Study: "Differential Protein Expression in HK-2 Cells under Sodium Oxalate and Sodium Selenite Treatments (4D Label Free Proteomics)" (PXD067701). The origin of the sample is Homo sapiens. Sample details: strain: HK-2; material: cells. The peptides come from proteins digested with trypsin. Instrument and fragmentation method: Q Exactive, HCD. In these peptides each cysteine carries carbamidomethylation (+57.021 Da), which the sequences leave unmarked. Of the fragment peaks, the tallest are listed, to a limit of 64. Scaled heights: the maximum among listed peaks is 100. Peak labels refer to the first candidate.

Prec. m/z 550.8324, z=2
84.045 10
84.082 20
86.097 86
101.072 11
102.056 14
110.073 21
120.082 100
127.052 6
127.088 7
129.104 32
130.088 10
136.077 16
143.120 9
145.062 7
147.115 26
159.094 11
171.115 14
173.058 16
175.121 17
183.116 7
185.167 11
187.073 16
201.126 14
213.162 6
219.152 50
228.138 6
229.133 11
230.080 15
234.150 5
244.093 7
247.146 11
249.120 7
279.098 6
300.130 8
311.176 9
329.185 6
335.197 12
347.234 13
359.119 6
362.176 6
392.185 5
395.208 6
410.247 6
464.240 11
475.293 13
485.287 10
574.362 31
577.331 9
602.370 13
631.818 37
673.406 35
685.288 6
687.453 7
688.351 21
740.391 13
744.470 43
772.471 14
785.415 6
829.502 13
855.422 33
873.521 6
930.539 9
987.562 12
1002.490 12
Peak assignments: 175.12 y1 +R; 602.37 y5; 673.41 y6 +A; 772.47 y7 +V; 829.50 y8 +G; 930.54 y9 +T; 987.56 y10 +G; 171.12 b2 +LG; 329.19 b4 +TG; 485.29 y10-H2O²⁺; 311.18 b4-H2O; 410.25 b5-H2O; 143.12 a2; 228.14 internal GVA; 86.10 Imm-L/I
Leading candidate: LGTGVATNLVR
Confidence in the match: high, 99%
Mods: none; Mass error: +13.9 ppm; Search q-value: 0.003; Source protein: Lysophosphatidylserine lipase ABHD12 (ABHD12, Q8N2K0); Position in protein: 247-257; Protein's organism: Homo sapiens; Neutral mass: 1099.650 Da; Cleavage: one end was not made by the enzyme